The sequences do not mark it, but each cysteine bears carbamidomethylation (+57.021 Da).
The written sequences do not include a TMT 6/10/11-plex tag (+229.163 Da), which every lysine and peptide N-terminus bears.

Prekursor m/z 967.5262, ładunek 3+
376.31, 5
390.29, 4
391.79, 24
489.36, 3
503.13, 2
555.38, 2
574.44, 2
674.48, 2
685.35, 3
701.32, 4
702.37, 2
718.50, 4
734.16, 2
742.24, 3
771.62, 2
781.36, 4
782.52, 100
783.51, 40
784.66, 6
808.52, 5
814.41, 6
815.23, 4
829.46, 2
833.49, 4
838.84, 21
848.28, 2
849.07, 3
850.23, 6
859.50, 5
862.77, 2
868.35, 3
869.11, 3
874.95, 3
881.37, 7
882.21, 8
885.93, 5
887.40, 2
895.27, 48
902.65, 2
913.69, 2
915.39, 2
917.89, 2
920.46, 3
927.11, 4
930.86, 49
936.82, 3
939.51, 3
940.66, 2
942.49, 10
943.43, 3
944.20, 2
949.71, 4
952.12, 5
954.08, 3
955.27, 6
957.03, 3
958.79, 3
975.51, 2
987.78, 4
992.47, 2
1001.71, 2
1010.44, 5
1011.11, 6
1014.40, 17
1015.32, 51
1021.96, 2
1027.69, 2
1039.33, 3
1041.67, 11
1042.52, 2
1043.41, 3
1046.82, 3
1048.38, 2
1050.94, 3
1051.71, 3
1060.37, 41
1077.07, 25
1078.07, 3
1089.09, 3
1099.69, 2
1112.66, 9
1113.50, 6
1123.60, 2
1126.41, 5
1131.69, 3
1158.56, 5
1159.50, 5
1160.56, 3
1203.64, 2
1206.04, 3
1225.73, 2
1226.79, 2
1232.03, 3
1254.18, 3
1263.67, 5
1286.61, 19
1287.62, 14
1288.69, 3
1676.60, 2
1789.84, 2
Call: CTPLLQSEQPEYIACVPPVIK (confidence 0.99)
PTMs: only the fixed ones; Molecular formula: C125[13C]8H216N28[15N]2O37S2; Theoretical neutral mass: 2899.5593 Da; Mass error: -0.9 ppm; Cleavages seen: 13 of 20; Source protein: Zinc-regulated transporter 3 (ZRT3, P34240); Residues: 198-218; Precursor neutral mass: 2899.557 Da; Residues the ladder does not order: T2-L4, S7-E8, P10-Y12, P17-V19
Explained peaks:
376.31: y1
390.29: b1
391.79: y5^2
489.36: y2
701.32: b4
702.37: b4 13C
782.52: y5
783.51: y5 13C
814.41: b5
815.23: b5 13C
838.84: b12^2
895.27: b13^2
930.86: b14^2
942.49: b6
943.43: b6 13C
1010.44: b15^2
1041.67: y7
1042.52: y7 13C
1060.37: b16^2
1112.66: y8
1113.50: y8 13C
1158.56: b8
1159.50: b8 13C
1225.73: y9
1226.79: y9 13C
1286.61: b9
1287.62: b9 13C

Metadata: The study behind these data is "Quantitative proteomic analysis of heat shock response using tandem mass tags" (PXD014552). Sample species: Saccharomyces cerevisiae. The sample: run type: fraction series; method: TMT 2-plex, multinotch SPS-MS3, Orbitrap Fusion; fraction: super-fraction 7. Fragment m/z values are accurate only to about 0.5.